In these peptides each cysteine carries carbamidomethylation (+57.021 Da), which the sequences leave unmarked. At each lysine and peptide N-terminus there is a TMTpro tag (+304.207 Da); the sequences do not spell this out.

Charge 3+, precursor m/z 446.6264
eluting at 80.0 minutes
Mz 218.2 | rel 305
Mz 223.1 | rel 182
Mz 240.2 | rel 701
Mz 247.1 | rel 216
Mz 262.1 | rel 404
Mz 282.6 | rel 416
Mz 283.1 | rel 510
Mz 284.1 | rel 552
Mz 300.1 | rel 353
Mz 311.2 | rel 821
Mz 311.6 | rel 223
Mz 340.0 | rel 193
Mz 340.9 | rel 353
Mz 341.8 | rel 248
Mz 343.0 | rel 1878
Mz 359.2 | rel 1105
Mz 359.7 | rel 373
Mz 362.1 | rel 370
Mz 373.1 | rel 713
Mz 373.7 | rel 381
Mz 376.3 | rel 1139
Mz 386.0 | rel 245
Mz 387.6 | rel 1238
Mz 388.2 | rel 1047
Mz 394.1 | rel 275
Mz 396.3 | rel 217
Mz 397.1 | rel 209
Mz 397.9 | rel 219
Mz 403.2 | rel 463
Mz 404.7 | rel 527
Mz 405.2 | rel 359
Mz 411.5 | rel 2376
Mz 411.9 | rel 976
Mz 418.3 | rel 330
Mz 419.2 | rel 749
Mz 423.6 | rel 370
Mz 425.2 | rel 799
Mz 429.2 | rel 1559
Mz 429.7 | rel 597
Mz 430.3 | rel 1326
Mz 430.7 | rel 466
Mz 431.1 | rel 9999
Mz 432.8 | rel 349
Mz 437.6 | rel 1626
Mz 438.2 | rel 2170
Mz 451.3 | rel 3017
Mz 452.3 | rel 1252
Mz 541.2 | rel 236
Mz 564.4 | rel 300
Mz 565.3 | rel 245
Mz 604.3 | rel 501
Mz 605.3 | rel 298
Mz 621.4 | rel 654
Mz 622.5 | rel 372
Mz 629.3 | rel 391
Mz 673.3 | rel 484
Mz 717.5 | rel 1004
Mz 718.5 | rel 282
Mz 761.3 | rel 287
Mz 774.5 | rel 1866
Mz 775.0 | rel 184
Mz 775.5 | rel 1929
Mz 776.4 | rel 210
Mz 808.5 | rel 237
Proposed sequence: ADLLGLK - 95%
PTMs: only the fixed ones | Calculated mass: 1336.8575 Da | Precursor mass error: -0.1 ppm | Matched intensity: 25% | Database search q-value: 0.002 | Protein: Protein-export membrane protein SecD (KY5_0190c, A0A291Q132) | Position in protein: 5-11 | Taxon: Streptomyces formicae | Measured neutral mass: 1336.857 Da | Order taken from the database: D2-L3
Peak annotations:
Mz 218.2 | rel 305 | id none
Mz 223.1 | rel 182 | id none
Mz 240.2 | rel 701 | id none
Mz 247.1 | rel 216 | id none
Mz 262.1 | rel 404 | id none
Mz 282.6 | rel 416 | id none
Mz 283.1 | rel 510 | id none
Mz 284.1 | rel 552 | id none
Mz 300.1 | rel 353 | id none
Mz 311.2 | rel 821 | id y(3)^2+
Mz 311.6 | rel 223 | id none
Mz 340.0 | rel 193 | id none
Mz 340.9 | rel 353 | id none
Mz 341.8 | rel 248 | id none
Mz 343.0 | rel 1878 | id none
Mz 359.2 | rel 1105 | id b(4)^2+
Mz 359.7 | rel 373 | id none
Mz 362.1 | rel 370 | id none
Mz 373.1 | rel 713 | id none
Mz 373.7 | rel 381 | id none
Mz 376.3 | rel 1139 | id b(1)
Mz 386.0 | rel 245 | id none
Mz 387.6 | rel 1238 | id b(5)^2+
Mz 388.2 | rel 1047 | id none
Mz 394.1 | rel 275 | id none
Mz 396.3 | rel 217 | id none
Mz 397.1 | rel 209 | id none
Mz 397.9 | rel 219 | id none
Mz 403.2 | rel 463 | id none
Mz 404.7 | rel 527 | id none
Mz 405.2 | rel 359 | id none
Mz 411.5 | rel 2376 | id none
Mz 411.9 | rel 976 | id none
Mz 418.3 | rel 330 | id none
Mz 419.2 | rel 749 | id none
Mz 423.6 | rel 370 | id none
Mz 425.2 | rel 799 | id none
Mz 429.2 | rel 1559 | id none
Mz 429.7 | rel 597 | id none
Mz 430.3 | rel 1326 | id none
Mz 430.7 | rel 466 | id none
Mz 431.1 | rel 9999 | id none
Mz 432.8 | rel 349 | id none
Mz 437.6 | rel 1626 | id none
Mz 438.2 | rel 2170 | id none
Mz 451.3 | rel 3017 | id y(1)
Mz 452.3 | rel 1252 | id y(1) isotope
Mz 541.2 | rel 236 | id none
Mz 564.4 | rel 300 | id y(2)
Mz 565.3 | rel 245 | id none
Mz 604.3 | rel 501 | id b(3)
Mz 605.3 | rel 298 | id none
Mz 621.4 | rel 654 | id y(3)
Mz 622.5 | rel 372 | id none
Mz 629.3 | rel 391 | id none
Mz 673.3 | rel 484 | id none
Mz 717.5 | rel 1004 | id b(4)
Mz 718.5 | rel 282 | id b(4) isotope
Mz 761.3 | rel 287 | id none
Mz 774.5 | rel 1866 | id b(5)
Mz 775.0 | rel 184 | id none
Mz 775.5 | rel 1929 | id none
Mz 776.4 | rel 210 | id none
Mz 808.5 | rel 237 | id none

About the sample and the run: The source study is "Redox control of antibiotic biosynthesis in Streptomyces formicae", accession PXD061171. The sample derives from Streptomyces formicae. Sample conditions: material: whole-cell biomass; medium: SFM agar; time: 5 days growth. Enzymatic digestion was performed using trypsin. Fragment spectra were generated by CID and measured on Orbitrap Eclipse. The fragment scans are low resolution (about ±0.5 m/z).